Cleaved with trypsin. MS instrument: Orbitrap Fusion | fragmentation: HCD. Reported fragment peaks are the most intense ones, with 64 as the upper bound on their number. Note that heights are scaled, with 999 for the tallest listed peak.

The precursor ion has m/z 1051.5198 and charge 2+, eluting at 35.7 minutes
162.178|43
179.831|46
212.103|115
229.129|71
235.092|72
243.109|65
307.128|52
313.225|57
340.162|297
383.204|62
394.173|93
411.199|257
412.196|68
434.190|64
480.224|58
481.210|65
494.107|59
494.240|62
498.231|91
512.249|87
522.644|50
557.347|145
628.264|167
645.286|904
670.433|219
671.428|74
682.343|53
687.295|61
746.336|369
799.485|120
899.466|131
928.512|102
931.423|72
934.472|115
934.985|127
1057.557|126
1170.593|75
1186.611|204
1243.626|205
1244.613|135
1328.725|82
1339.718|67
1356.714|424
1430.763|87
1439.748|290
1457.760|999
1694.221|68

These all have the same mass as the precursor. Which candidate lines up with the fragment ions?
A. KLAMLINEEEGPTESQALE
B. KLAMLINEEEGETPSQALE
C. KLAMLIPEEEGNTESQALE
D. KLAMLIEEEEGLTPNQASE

D = KLAMLIEEEEGLTPNQASE. Matches (b and y ions) = 4 for A, 4 for B, 3 for C and 15 for D.

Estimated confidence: confident, 99%
Peak labels: 235.092: y2 | 434.190: y4 | 645.286: y6 | 746.336: y7 | 313.225: b3 | 557.347: b5 | 670.433: b6 | 799.485: b7 | 928.512: b8 | 1057.557: b9 | 1186.611: b10 | 1243.626: b11 | 1356.714: b12 | 1457.760: b13 | 934.472: b17 2+ | 628.264: y6-NH3 | 1439.748: b13-H2O | 1328.725: a12 | 212.103: internal-PN | 243.109: internal-NQ | 340.162: internal-PNQ | 411.199: internal-PNQA | 498.231: internal-PNQAS